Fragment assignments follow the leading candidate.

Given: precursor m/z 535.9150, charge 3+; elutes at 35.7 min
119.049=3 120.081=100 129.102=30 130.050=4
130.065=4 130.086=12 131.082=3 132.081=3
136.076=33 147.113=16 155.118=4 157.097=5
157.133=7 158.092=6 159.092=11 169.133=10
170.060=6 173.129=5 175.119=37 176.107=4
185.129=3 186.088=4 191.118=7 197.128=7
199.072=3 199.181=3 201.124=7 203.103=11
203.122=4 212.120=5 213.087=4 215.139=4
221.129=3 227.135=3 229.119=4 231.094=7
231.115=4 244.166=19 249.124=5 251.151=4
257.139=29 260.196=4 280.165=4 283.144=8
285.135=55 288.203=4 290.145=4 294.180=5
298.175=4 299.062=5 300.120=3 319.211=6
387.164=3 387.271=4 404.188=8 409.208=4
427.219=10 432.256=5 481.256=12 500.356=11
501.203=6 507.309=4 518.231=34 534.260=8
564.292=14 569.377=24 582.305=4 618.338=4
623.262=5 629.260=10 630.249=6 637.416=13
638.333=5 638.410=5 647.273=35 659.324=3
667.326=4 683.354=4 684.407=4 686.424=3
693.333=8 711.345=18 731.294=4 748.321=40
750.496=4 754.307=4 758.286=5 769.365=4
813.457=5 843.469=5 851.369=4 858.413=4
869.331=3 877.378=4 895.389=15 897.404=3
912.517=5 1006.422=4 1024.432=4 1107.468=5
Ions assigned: {"175.12": "y1", "290.15": "y2", "404.19": "y3", "518.23": "y4", "647.27": "y5", "748.32": "y6", "895.39": "y7", "1024.43": "y8", "285.14": "b2", "481.26": "b4", "582.31": "b5", "711.35": "b6", "858.41": "b7", "158.09": "y1-NH3", "387.16": "y3-NH3", "501.20": "y4-NH3", "629.26": "y5-H2O", "630.25": "y5-NH3", "731.29": "y6-NH3", "877.38": "y7-H2O", "1006.42": "y8-H2O", "1107.47": "y9-H2O", "564.29": "b5-H2O", "693.33": "b6-H2O", "257.14": "a2", "683.35": "a6", "169.13": "int PV-CO", "173.13": "int VT-CO", "197.13": "int PV", "201.12": "int VT", "221.13": "int FT-CO", "231.12": "int FT-H2O", "249.12": "int FT", "280.17": "int PVT-H2O", "298.18": "int PVT", "427.22": "int PVTE", "120.08": "imm. F"}
Interpretation: HFPVTEFTENNDR
How sure: 99%
Also possible: none
Mods: none; Formula: C70H100N20O24; Share of listed intensity explained: 56%; Bonds covered: 10 of 12; Cleavage: one end was not made by the enzyme

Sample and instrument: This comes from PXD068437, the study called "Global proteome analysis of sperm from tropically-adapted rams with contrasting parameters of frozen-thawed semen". Species of origin: Ovis aries. Label-free shotgun proteomics of sperm from tropically adapted hair rams classified as high or low semen freezability based on the loss of post-thaw motility. Each ram contributed two pooled sperm samples, from odd- and even-numbered collection days, each run in technical duplicate. The aim was to find proteins linked to sperm cryotolerance. Digestion protease: trypsin. The spectra were recorded on Q Exactive Plus.